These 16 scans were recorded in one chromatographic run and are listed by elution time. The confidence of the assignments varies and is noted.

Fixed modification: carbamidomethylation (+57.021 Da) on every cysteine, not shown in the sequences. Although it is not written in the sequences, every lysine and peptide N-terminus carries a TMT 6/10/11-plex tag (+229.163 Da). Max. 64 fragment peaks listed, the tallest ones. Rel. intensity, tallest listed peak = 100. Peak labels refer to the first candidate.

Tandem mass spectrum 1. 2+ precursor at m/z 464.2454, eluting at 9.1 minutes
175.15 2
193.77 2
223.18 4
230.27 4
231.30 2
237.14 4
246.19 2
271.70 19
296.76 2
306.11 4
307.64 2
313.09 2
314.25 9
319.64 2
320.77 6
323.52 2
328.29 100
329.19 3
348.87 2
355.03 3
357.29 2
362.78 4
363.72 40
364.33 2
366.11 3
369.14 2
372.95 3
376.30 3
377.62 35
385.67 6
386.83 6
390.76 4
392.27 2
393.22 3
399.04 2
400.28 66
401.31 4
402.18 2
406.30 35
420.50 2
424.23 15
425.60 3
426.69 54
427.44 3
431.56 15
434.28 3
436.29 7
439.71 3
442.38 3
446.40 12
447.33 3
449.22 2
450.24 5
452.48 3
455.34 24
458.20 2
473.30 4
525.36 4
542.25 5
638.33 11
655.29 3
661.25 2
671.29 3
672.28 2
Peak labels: nothing assigned
Possible identities: unidentified

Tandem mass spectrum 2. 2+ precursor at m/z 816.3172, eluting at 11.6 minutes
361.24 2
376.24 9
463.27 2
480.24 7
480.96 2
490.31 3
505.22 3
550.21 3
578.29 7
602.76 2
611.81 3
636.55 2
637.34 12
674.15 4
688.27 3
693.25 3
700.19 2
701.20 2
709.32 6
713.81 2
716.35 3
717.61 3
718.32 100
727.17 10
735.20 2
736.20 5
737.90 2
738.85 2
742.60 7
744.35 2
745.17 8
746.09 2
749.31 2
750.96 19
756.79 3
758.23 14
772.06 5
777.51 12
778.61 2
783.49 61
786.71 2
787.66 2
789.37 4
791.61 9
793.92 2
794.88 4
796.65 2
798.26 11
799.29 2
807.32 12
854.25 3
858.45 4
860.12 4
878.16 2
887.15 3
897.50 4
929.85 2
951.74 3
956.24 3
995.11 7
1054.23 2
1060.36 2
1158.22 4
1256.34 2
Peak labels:
  376.24 y1+ +K
  578.29 y3+ +SD
  693.25 y4+ +D
  490.31 b2+ +ME
  1054.23 b6+
  1256.34 b8+ +SD
  674.15 b4-H3PO4+
  956.24 b6-H3PO4+
  1158.22 b8-H3PO4+
  807.32 precursor-H2O++
Possible identities: {"MES[Phospho]DS[Phospho]DSDK": "likely, 75%"}

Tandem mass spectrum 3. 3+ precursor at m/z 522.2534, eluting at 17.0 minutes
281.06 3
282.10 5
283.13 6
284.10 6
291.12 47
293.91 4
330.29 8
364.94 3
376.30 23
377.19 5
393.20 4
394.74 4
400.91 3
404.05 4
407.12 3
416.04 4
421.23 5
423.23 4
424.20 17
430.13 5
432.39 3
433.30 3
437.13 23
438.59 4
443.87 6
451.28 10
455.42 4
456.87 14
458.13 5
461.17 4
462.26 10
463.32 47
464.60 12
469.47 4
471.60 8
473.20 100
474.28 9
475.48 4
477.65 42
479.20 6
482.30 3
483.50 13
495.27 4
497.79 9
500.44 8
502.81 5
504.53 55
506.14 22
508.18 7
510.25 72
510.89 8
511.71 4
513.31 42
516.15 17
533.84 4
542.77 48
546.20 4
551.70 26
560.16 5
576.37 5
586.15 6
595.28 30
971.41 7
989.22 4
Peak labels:
  376.30 y1+ +K
  463.32 y2+ +S
  576.37 y3+ +L
  432.39 b2+ +SD
  989.22 b7+
  495.27 b7++
  551.70 b8++ +L
  595.28 b9++ +S
  502.81 b8-H3PO4++
  542.77 b8-H2O++
  377.19 y1+ iso1
Possible identities: {"SDSDS[Phospho]STLSK": "long shot, 25%", "SDS[Phospho]DSSTLSK": "long shot, 10%", "SDSDSS[Phospho]TLSK": "long shot, 10%", "SDSDSST[Phospho]LSK": "long shot, 5%"}

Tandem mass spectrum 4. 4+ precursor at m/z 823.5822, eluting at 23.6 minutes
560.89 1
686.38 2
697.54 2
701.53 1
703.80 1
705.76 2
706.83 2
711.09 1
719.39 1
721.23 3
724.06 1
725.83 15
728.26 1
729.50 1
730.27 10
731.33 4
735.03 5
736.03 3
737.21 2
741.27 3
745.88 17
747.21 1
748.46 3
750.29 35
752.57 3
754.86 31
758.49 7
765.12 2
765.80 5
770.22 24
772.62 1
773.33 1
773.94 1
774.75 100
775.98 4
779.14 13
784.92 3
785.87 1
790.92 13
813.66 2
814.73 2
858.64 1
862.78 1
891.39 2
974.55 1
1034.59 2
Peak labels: nothing assigned
Possible identities: not identified

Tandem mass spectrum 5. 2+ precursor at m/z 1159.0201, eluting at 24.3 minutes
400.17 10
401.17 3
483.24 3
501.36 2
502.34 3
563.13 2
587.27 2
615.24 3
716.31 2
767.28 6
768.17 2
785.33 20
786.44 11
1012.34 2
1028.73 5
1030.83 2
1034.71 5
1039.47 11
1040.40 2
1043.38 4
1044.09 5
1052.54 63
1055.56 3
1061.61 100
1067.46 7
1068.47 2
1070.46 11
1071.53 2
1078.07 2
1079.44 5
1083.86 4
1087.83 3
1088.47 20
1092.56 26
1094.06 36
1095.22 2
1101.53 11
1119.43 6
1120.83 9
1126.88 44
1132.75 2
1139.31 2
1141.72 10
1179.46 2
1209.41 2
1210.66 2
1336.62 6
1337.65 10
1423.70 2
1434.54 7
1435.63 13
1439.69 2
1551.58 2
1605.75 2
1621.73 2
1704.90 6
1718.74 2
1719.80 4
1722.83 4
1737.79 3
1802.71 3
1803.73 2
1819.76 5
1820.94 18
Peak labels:
  400.17 y3+ +PQR
  767.28 y6+ +SVT[Phospho]
  1337.65 y11+
  1434.54 y12+ +P
  502.34 b3+ +QGS
  615.24 b4+ +I
  716.31 b5+ +T
  1179.46 b9+
  483.24 y4-H3PO4+
  1336.62 y12-H3PO4+
  785.33 b6-H3PO4+
  1718.74 b14-H2O+
  1719.80 b14-NH3+
  1819.76 b15-H3PO4+
  401.17 y3+ iso1
  768.17 y6+ iso1
  786.44 b6-H3PO4+ iso1
Possible identities: {"QGSITS[Phospho]PQANEQSVT[Phospho]PQR": "likely, 70%", "QGSITS[Phospho]PQANEQS[Phospho]VTPQR": "long shot, 10%", "QGSIT[Phospho]SPQANEQSVT[Phospho]PQR": "long shot, 5%"}

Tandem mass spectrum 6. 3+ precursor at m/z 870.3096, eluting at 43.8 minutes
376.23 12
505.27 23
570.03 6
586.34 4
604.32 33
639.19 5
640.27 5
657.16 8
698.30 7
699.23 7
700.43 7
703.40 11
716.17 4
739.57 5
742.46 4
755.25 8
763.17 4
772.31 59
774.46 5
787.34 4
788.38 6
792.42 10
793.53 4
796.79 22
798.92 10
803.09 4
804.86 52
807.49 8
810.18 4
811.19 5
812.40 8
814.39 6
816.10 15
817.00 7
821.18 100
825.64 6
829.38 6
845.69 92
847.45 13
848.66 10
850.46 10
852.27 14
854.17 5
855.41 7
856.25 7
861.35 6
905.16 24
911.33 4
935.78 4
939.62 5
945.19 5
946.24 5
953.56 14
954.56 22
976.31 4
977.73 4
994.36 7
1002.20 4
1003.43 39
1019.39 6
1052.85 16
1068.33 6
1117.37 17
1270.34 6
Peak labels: nothing assigned
Possible identities: no peptide assigned

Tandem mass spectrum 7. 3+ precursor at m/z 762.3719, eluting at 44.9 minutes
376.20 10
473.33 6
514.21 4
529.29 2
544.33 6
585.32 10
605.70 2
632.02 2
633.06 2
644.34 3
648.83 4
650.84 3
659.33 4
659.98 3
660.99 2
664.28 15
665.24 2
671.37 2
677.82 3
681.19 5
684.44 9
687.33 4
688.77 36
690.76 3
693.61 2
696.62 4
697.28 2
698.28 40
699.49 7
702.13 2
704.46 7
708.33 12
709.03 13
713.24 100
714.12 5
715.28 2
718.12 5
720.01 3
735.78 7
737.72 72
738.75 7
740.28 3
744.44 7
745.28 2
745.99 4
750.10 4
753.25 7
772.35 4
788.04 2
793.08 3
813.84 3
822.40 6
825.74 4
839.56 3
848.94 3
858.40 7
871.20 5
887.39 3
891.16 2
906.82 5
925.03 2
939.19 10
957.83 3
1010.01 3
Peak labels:
  376.20 y1+ +K
  473.33 y2+ +P
  544.33 y3+ +A
  659.33 y4+ +D
  772.35 y5+ +L
  887.39 y6+ +D
  650.84 b10-H3PO4++
  708.33 b11-H3PO4++
  822.40 b13-H3PO4++
Possible identities: {"SETRENGVT[Phospho]DDLDAPK": "long shot, 35%", "SET[Phospho]RENGVTDDLDAPK": "long shot, 30%", "S[Phospho]ETRENGVTDDLDAPK": "long shot, 20%"}

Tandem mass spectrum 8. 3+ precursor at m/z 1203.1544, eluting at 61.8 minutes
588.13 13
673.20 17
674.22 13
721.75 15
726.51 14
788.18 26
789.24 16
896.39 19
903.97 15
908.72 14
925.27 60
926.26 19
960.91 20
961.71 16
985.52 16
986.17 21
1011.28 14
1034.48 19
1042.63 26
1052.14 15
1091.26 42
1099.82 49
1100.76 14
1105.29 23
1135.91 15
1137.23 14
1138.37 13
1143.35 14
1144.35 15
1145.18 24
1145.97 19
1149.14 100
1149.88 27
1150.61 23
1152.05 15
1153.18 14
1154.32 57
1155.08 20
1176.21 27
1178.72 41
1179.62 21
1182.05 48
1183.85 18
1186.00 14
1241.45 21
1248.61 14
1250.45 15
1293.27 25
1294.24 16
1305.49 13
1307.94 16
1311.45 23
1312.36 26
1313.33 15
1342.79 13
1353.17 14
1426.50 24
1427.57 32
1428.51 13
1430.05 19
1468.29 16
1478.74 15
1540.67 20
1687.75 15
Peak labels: nothing assigned
Possible identities: not identified

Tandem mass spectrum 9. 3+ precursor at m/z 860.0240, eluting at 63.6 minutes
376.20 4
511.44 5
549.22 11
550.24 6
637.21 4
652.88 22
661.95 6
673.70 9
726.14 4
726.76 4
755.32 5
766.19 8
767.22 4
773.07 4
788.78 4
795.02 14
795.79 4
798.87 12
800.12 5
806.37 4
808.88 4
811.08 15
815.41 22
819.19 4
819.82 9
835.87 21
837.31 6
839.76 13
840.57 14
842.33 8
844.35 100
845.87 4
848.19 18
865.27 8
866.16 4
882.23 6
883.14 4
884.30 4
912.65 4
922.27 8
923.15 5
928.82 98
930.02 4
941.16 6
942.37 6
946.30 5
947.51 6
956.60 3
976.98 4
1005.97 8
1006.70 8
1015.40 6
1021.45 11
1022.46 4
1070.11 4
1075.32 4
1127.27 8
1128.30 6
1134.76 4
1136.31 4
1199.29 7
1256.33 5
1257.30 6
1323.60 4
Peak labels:
  941.16 y8+
  1127.27 y10+ +GE
  1256.33 y11+ +E
  637.21 b3+ +DYE
  766.19 b4+ +E
  865.27 b5+ +V
  922.27 b6+ +G
  1021.45 b7+ +V
  976.98 b16++
  652.88 b10-H2O++
  837.31 a5+
  819.82 b13++ or y15-H2O++
  767.22 b4+ iso1
  1022.46 b7+ iso1
  1128.30 y10+ iso1
Possible identities: {"DYEEVGVDSVEGEGEEEGEEY": "very likely, 90%"}
Molecular formula: C105[13C]4H157N22[15N]O49 | Precursor error: -4.0 ppm | Backbone bonds with an ion: 9 of 20

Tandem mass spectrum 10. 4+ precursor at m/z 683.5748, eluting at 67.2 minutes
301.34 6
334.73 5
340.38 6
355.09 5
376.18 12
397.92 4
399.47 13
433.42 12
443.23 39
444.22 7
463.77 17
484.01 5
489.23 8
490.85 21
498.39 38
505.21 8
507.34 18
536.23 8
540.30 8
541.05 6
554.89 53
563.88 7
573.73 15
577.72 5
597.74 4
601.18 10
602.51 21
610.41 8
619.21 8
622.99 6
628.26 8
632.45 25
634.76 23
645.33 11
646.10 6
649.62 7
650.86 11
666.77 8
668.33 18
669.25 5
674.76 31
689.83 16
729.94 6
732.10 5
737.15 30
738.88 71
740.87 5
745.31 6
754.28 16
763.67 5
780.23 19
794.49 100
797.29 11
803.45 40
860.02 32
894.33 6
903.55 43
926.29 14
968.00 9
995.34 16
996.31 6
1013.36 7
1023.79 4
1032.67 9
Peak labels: nothing assigned
Possible identities: not identified

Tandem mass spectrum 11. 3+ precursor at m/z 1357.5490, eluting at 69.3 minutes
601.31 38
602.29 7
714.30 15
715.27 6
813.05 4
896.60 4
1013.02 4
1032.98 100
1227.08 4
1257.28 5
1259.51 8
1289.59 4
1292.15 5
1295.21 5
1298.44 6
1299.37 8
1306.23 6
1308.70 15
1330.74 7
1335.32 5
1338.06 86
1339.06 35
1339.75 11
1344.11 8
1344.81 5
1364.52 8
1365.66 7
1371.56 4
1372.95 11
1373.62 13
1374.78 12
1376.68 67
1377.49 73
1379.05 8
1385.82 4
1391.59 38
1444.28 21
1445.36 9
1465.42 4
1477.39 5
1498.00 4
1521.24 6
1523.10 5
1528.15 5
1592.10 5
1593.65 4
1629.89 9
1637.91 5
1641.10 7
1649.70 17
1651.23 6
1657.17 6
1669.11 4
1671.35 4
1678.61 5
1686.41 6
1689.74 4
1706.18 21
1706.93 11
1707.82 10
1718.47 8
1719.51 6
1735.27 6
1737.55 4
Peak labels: nothing assigned
Possible identities: no peptide assigned

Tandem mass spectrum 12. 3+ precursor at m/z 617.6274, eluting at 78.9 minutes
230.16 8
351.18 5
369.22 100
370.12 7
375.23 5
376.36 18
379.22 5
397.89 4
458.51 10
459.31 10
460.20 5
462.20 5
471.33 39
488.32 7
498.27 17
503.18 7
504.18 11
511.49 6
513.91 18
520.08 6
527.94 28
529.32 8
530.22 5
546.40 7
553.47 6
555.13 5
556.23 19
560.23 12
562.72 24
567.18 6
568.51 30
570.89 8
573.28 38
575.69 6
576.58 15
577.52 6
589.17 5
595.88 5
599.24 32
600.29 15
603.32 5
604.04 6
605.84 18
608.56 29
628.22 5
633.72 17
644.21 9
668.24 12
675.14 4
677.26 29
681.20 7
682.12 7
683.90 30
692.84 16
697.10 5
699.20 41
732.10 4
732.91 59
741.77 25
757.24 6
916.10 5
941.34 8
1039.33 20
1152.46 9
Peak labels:
  369.22 y3+ +PPR
  498.27 y4+ +E
  699.20 y6+ +NS
  529.32 b3+ +DAL
  644.21 b4+ +D
  757.24 b5+ +L
  1039.33 b7+ +S[Phospho]D
  520.08 b7++
  1152.46 b8+ +I
  576.58 b8++
  633.72 b9++ +N
  677.26 b10++ +S
  351.18 y3-H2O+
  567.18 y5-H2O+
  681.20 y6-H2O+
  555.13 y10-H3PO4++
  941.34 b7-H3PO4+
  471.33 b7-H3PO4++
  527.94 b8-H3PO4++
  628.22 b10-H3PO4++
  668.24 b10-H2O++
  692.84 b11-H3PO4++
  732.91 b11-H2O++
  741.77 b11++ or b12-H3PO4++
  370.12 y3+ iso1
Possible identities: {"DALDLS[Phospho]DINSEPPR": "near certain, 99%"}
Molecular formula: C72[13C]4H125N19[15N]O31P | Precursor error: -3.1 ppm | Backbone bonds with an ion: 8 of 13

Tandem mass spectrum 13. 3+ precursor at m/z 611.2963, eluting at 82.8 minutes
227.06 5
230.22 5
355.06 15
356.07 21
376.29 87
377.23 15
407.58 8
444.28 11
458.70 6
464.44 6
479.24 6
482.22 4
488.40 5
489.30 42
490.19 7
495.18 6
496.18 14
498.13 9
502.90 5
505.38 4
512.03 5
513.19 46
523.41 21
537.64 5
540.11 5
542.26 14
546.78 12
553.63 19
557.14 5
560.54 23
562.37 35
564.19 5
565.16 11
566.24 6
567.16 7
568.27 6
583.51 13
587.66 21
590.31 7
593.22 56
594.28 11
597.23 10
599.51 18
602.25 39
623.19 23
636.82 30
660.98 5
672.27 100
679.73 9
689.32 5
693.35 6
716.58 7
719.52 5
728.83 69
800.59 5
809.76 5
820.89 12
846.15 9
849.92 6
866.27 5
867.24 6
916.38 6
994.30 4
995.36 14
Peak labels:
  376.29 y1+ +K
  489.30 y2+ +L
  560.54 y3+ +A
  716.58 b4+
  636.82 b8++
  672.27 b9++ +A
  728.83 b10++ +L
  523.41 b7-H3PO4++
  587.66 b8-H3PO4++ or b3+
  623.19 b9-H3PO4++ or y8++
  377.23 y1+ iso1
  490.19 y2+ iso1
Possible identities: {"DLEES[Phospho]MEEALK": "near certain, 98%"}
Molecular formula: C69[13C]8H129N14[15N]2O30PS | Precursor error: -3.1 ppm | Backbone bonds with an ion: 4 of 10

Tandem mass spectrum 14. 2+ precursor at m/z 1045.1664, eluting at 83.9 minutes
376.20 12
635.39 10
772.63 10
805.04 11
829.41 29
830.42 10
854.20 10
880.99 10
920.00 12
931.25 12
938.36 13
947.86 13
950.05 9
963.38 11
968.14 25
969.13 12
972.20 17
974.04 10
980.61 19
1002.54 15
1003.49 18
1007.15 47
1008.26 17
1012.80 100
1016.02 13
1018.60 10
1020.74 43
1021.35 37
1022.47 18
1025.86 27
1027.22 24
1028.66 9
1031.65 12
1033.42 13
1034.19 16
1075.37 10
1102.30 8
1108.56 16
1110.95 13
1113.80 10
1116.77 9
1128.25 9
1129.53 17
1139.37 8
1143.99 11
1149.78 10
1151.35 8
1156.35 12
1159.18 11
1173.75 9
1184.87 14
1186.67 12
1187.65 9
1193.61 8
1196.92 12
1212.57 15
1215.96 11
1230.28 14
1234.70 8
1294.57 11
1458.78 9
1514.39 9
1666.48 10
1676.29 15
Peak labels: nothing assigned
Possible identities: none found

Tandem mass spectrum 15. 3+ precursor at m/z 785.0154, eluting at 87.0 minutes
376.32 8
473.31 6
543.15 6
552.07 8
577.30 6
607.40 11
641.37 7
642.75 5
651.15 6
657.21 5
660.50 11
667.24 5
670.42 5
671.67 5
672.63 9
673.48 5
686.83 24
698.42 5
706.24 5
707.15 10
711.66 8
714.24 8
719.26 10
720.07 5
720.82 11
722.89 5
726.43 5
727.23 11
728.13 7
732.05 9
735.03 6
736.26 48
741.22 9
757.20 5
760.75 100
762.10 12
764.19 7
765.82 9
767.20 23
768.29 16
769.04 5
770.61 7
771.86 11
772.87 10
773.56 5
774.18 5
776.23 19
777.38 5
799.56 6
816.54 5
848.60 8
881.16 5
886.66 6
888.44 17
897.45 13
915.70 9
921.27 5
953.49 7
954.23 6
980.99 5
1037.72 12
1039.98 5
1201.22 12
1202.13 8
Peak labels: nothing assigned
Possible identities: no peptide assigned

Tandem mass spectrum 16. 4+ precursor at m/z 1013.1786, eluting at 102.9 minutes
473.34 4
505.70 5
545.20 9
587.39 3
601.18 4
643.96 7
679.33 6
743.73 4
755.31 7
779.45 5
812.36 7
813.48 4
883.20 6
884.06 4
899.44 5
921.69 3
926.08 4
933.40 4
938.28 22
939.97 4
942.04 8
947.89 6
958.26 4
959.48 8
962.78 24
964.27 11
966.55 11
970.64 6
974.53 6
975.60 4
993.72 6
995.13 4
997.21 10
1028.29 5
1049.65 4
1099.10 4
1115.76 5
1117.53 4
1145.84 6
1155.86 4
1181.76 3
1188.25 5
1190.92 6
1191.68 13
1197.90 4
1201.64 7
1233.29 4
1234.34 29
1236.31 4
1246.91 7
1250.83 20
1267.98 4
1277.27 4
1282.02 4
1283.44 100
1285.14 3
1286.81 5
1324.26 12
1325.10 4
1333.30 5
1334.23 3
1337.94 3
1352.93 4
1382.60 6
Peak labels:
  1246.91 y22++
  1382.60 y25++ +AEA
  545.20 b3+ +SLD
  755.31 b5+ +PL
  812.36 b6+ +G
  899.44 b7+ +S
  1324.26 b22++
  1234.34 b32+++
  1283.44 b33+++ +M[Oxidation]
  1197.90 y22-H3PO4++
  1250.83 b33-H3PO4+++
  813.48 b6+ iso1
Possible identities: {"SLDPLGSEEEAEAS[Phospho]EDDSLHLLGGGGRDS[Phospho]EEEM[Oxidation]LA": "toss-up, 40%", "SLDPLGSEEEAEASEDDS[Phospho]LHLLGGGGRDS[Phospho]EEEM[Oxidation]LA": "long shot, 30%", "SLDPLGSEEEAEAS[Phospho]EDDS[Phospho]LHLLGGGGRDSEEEM[Oxidation]LA": "long shot, 25%"}

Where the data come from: The material is from Homo sapiens. The study examines how short (3 h) amino acid withdrawal remodels the phosphoproteome of cytosolic and nuclear fractions of HEK293T cells. Fractionated samples from fed and starved cells were combined by TMT labelling, enriched for phosphopeptides and split into high-pH fractions. Sample conditions: strain: HEK293T; material: cells; extract: phosphopeptide enrichment (Fe-NTA); fraction: 2. Proteolysis: trypsin. Setup: Orbitrap Fusion Lumos, CID. Fragment m/z values are accurate only to about 0.5.